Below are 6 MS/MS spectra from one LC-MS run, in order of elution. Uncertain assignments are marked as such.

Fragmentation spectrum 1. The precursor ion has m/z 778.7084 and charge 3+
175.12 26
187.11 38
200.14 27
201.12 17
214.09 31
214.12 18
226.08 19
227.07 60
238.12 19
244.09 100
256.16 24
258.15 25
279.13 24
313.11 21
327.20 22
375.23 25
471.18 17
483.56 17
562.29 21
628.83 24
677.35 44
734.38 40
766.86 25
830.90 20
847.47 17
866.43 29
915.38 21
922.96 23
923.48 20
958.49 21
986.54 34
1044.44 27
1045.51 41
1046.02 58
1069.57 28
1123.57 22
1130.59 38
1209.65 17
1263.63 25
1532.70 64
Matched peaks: 375.23 = y(3)+ | 734.38 = y(6)+ | 847.47 = y(7)+ | 1532.70 = y(13)+ | 766.86 = y(13)++ | 830.90 = y(14)++ | 866.43 = y(15)++ | 922.96 = y(16)++ | 958.49 = y(17)++ | 1045.51 = y(19)++ | 244.09 = b(2)+ | 258.15 = y(2)-H2O+ | 226.08 = b(2)-H2O+ | 227.07 = b(2)-NH3+ | 313.11 = b(3)-H2O+ | 471.18 = b(5)-H2O+ | 200.14 = internal AK | 256.16 = internal ALA
Likeliest peptide: DQSSALAKPSQDEELMEVVEK selected as M+1
Match confidence: 90%
Next best: none
Calculated mass: 2332.1104 Da
From protein: Serine/arginine repetitive matrix 2 (SRRM2, A0A3Q1M0D6)

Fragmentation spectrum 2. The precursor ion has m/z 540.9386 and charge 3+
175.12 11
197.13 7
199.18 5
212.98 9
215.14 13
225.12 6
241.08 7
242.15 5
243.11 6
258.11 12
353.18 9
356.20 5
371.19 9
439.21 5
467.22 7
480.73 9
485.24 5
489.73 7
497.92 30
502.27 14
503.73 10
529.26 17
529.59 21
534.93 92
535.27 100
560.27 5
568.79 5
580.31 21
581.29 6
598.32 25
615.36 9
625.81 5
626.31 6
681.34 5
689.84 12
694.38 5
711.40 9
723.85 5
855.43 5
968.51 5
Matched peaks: 175.12 = y(1)+ | 502.27 = y(4)+ | 615.36 = y(5)+ | 568.79 = y(9)++ | 625.81 = y(10)++ | 689.84 = y(11)++ | 497.92 = y(12)+++ | 371.19 = b(3)+ | 485.24 = b(4)+ | 598.32 = b(5)+ | 711.40 = b(6)+ | 503.73 = y(8)-NH3++ | 225.12 = b(2)-H2O+ | 353.18 = b(3)-H2O+ | 467.22 = b(4)-H2O+ | 580.31 = b(5)-H2O+ | 581.29 = b(5)-NH3+ | 694.38 = b(6)-NH3+ | 215.14 = a(2)+ | 534.93 = precursor-H2O+++ | 535.27 = precursor-NH3+++ | 242.15 = internal LQ | 243.11 = internal QN | 626.31 = y(10)++ M+1
Likeliest peptide: ELQNLIQELQQAR with a calcium ion in place of two protons (+37.947 Da); the site is not settled
Match confidence: 90%
Next best: none
From protein: Calbindin (CALB1, P04467)

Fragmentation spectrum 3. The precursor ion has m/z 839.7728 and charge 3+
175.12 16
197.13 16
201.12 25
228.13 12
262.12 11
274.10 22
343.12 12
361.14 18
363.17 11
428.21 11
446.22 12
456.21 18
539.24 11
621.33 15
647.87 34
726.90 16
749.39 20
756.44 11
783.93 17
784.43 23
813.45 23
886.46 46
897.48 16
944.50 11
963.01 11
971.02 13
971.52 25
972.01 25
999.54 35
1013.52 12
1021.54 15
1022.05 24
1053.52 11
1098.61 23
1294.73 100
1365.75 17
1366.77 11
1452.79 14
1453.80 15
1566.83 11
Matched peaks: 175.12 = y(1)+ | 621.33 = y(5)+ | 749.39 = y(6)+ | 886.46 = y(7)+ | 999.54 = y(8)+ | 1098.61 = y(9)+ | 1294.73 = y(11)+ | 647.87 = y(11)++ | 1365.75 = y(12)+ | 1452.79 = y(13)+ | 726.90 = y(13)++ | 1566.83 = y(14)+ | 783.93 = y(14)++ | 897.48 = y(16)++ | 971.02 = y(17)++ | 1021.54 = y(18)++ | 274.10 = b(3)+ | 361.14 = b(4)+ | 343.12 = b(4)-H2O+ | 456.21 = b(5)-H2O+ | 197.13 = internal PV | 201.12 = internal SL | 228.13 = internal NL | 262.12 = internal FN | 363.17 = internal TFN | 784.43 = y(14)++ M+1 | 971.52 = y(17)++ M+1 | 1022.05 = y(18)++ M+1 | 1453.80 = y(13)+ M+1
Likeliest peptide: TGDSLTFNLNSAPVVLHQEFLGR selected as M+2
Match confidence: 99%
Next best: none
Calculated mass: 2514.2867 Da
From protein: Decaprenyl diphosphate synthase subunit 2 (PDSS2, A0AAA9TEG6)

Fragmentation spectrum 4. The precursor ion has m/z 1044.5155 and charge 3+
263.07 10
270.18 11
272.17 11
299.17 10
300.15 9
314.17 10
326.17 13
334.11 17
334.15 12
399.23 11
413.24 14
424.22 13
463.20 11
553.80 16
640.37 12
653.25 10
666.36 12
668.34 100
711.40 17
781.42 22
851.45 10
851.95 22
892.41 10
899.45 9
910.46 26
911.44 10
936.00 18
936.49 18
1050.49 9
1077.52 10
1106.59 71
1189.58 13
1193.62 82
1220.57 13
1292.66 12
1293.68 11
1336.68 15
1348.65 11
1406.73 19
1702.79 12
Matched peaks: 424.22 = y(4)+ | 668.34 = y(6)+ | 781.42 = y(7)+ | 910.46 = y(8)+ | 1106.59 = y(10)+ | 553.80 = y(10)++ | 1193.62 = y(11)+ | 1406.73 = y(13)+ | 899.45 = y(16)++ | 270.18 = b(3)+ | 399.23 = b(4)+ | 640.37 = b(6)+ | 711.40 = b(7)+ | 1220.57 = b(11)+ | 300.15 = internal VAE | 314.17 = internal AEL | 326.17 = internal PVE | 413.24 = internal VAEL
Likeliest peptide: VVAELQAGMC(+71.04)FINNYNVSPVELPFGGYK selected as M+1
Match confidence: 75%
Next best: VVAELQAGMC(+71.04)FIN(+0.98)NYNVSPVELPFGGYK (5%); VVAELQAGMC(+71.04)FINN(+0.98)YNVSPVELPFGGYK (5%)
The extra dalton could be deamidation or an isotope peak.
From protein: 4-trimethylaminobutyraldehyde dehydrogenase (ALDH9A1, Q2KJH9)

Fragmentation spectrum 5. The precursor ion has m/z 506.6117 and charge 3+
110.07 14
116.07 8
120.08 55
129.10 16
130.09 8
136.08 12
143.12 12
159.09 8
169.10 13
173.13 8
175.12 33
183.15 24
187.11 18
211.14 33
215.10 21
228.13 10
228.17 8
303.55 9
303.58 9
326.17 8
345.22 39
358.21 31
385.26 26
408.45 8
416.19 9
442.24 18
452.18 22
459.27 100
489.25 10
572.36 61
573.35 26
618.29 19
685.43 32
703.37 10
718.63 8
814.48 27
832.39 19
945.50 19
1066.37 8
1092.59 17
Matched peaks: 175.12 = y(1)+ | 345.22 = y(3)+ | 459.27 = y(4)+ | 572.36 = y(5)+ | 685.43 = y(6)+ | 814.48 = y(7)+ | 1092.59 = y(9)+ | 215.10 = b(2)+ | 832.39 = b(7)+ | 442.24 = y(4)-NH3+ | 187.11 = a(2)+ | 183.15 = internal PL-CO | 211.14 = internal PL | 228.13 = internal LN | 326.17 = internal DPL | 358.21 = internal PLF | 489.25 = internal PLFM | 618.29 = internal PLFME | 120.08 = Imm-F
Likeliest peptide: VDPLFMELLNGIR selected as M+1
Match confidence: 99%
Next best: none
Calculated mass: 1515.8119 Da

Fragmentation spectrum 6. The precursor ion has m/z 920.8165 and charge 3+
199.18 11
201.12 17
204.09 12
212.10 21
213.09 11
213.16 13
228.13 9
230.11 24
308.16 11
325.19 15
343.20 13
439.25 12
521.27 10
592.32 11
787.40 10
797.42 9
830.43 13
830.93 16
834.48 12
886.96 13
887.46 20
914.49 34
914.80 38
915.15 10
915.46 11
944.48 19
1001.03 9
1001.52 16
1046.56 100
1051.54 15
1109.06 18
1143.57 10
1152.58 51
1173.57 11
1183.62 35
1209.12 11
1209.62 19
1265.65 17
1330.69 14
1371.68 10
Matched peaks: 834.48 = y(7)+ | 1046.56 = y(9)+ | 1183.62 = y(10)+ | 592.32 = y(10)++ | 1330.69 = y(11)+ | 830.43 = y(14)++ | 886.96 = y(15)++ | 944.48 = y(16)++ | 1001.03 = y(17)++ | 1051.54 = y(18)++ | 1109.06 = y(19)++ | 1152.58 = y(20)++ | 1209.12 = y(21)++ | 1265.65 = y(22)++ | 230.11 = b(2)+ | 343.20 = b(3)+ | 1143.57 = y(20)-H2O++ | 212.10 = b(2)-H2O+ | 213.09 = b(2)-NH3+ | 325.19 = b(3)-H2O+ | 439.25 = b(4)-NH3+ | 914.49 = precursor-H2O+++ | 914.80 = precursor-NH3+++ | 201.12 = internal LS | 228.13 = internal LN | 830.93 = y(14)++ M+1 | 887.46 = y(15)++ M+1 | 1209.62 = y(21)++ M+1
Likeliest peptide: QTLLSDTLDLSELFHPDTFLNALR selected as M+1
Match confidence: 99%
Next best: none
Calculated mass: 2758.4178 Da
From protein: Cytoplasmic dynein 2 heavy chain 1 (DYNC2H1, A0AAA9TWT4)

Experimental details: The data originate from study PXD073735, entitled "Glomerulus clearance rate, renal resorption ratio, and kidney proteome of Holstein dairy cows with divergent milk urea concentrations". Species: Bos taurus. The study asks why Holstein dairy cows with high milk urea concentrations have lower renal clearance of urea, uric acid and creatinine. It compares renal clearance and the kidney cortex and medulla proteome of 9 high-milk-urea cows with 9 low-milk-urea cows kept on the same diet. The sample: strain: German Holstein; material: kidney cortex and medulla; medium: total mixed ration, 15% crude protein. Proteolytic enzyme: trypsin. The mass spectrometer was Q Exactive HF.